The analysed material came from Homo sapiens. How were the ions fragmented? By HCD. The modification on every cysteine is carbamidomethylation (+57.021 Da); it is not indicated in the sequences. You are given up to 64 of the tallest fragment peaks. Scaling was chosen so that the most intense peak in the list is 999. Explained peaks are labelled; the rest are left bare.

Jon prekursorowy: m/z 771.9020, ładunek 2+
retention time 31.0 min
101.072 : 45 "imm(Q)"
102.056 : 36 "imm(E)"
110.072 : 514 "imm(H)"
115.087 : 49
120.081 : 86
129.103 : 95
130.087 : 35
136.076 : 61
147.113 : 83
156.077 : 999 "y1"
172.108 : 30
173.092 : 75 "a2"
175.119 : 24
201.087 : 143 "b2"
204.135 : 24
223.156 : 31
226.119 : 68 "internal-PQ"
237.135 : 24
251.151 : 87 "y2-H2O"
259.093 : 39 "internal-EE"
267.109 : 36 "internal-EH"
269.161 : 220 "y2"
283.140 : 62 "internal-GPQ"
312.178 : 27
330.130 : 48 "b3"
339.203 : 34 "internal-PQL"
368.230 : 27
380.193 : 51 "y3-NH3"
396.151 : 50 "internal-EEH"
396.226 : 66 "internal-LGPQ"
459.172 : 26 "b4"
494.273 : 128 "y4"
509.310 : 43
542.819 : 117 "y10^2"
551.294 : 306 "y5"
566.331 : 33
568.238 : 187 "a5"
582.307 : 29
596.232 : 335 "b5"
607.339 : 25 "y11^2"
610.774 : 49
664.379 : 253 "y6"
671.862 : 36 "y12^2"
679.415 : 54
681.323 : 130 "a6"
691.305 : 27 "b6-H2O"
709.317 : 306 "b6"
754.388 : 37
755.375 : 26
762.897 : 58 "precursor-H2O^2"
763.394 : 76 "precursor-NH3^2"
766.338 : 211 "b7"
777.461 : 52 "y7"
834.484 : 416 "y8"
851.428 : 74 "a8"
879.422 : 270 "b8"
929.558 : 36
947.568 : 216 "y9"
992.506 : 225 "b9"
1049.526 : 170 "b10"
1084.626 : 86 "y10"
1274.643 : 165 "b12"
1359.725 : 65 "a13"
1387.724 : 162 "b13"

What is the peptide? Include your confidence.
- AEEEHLGILGPQLH 0.99

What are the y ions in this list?
y1, y2, y4, y5, y6, y7, y8, y9, y10, y11 and y12.

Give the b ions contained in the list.
b2, b3, b4, b5, b6, b7, b8, b9, b10, b12 and b13.

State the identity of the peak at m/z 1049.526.
m/z: 1049.526 | Ion: b10 | Description: the first 10 residues (AEEEHLGILG), charge 1+

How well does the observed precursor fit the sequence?
The m/z calculates to 771.8992, so the error is +3.7 ppm.